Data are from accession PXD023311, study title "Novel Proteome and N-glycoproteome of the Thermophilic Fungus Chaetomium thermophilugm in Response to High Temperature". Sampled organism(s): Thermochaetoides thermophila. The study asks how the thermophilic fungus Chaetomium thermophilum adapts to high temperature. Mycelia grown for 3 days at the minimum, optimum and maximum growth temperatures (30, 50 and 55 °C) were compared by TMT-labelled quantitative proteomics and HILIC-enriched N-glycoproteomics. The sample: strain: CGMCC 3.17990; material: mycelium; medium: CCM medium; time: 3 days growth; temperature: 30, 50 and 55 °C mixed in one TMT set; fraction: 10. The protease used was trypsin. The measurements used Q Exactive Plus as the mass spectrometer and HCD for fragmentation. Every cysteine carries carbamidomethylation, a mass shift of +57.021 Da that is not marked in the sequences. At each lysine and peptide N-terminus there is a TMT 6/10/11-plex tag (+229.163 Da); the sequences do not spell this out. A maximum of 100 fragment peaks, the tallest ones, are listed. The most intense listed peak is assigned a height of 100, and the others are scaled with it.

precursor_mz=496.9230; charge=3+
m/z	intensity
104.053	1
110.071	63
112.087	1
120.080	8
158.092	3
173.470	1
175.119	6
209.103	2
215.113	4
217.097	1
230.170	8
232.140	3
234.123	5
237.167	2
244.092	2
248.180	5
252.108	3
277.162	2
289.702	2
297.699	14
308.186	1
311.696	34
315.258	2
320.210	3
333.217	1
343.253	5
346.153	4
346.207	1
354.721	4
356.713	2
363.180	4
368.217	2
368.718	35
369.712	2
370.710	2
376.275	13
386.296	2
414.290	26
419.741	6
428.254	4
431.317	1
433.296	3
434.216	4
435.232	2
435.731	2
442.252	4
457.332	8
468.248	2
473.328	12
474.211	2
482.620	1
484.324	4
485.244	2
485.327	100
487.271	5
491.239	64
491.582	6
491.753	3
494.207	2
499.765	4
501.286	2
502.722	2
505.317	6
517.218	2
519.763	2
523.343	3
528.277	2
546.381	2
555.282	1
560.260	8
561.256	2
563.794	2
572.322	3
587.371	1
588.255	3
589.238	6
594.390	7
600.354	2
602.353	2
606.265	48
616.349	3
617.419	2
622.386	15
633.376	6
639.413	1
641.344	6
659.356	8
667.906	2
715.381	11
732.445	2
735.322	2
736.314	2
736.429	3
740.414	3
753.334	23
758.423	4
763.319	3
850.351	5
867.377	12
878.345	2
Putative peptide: LAAHNFN(deam)GAMGR 0.99
Modified residues: deamidation on N7; Molecular formula: C61[13C]4H102N19[15N]O18S; Theoretical neutral mass: 1487.7506 Da; Mass error: -2.3 ppm; Cleavages seen: 11 of 11; Protein: Succinyl-CoA:3-ketoacid-coenzyme A transferase (CTHT_0017510, G0S2K1); Location: 225-236; Residues the ladder does not order: none
Fragment assignments: b3 at 485.327; y5 at 491.239; immonium H at 110.071; y6 at 606.265; b5 2+ at 368.718; b4 2+ at 311.696; b2 at 414.290; y7 at 753.334; b4 at 622.386; y8 at 867.377; immonium F at 120.080; a3 at 457.332; whole tag at 230.170; a4 at 594.390; y6-NH3 at 589.238; y1 at 175.119; b1 at 343.253; y8-NH3 at 850.351; b7 2+ at 499.765; y4 at 434.216; y3-NH3 at 346.153; b6 2+ at 442.252; y2-NH3 at 215.113; y3 at 363.180; y1-NH3 at 158.092; b5 at 736.429; int HN at 252.108; y2 at 232.140; y9-NH3 2+ at 494.207; y5-NH3 at 474.211; int N(deam)GA at 244.092; a1 at 315.258; b8 2+ at 528.277; b9 2+ at 563.794; b8-NH3 2+ at 519.763; a2 at 386.296; y7-NH3 at 736.314; y9 2+ at 502.722; int AH at 209.103; immonium M at 104.053; b9-NH3 2+ at 555.282; immonium R-NH3 at 112.087